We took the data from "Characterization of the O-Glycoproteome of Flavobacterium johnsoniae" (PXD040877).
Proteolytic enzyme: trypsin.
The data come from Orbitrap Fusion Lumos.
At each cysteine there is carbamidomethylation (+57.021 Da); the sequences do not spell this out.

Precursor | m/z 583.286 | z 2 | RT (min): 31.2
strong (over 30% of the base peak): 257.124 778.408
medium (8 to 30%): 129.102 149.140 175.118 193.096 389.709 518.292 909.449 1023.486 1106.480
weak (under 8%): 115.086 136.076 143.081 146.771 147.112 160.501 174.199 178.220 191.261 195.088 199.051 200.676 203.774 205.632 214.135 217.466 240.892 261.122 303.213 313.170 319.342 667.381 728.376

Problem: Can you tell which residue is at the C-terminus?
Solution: Arginine, i.e. R.

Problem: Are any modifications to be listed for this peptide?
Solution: No, none to report.

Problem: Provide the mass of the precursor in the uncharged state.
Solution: 1164.557 Da, i.e. (m/z − 1.00728) × 2.

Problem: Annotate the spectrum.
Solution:
115.09 → a2
136.08 → immonium Y
143.08 → b2
175.12 → y1
257.12 → b3
261.12 → internal PY
389.71 → y6^2
518.29 → y4
778.41 → y6
909.45 → y7
1023.49 → y8

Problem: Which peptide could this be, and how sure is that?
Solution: AANMPYITER - 0.99

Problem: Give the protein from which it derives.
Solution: Small ribosomal subunit protein uS2 (rpsB, A5FJG9), residues 87 to 96.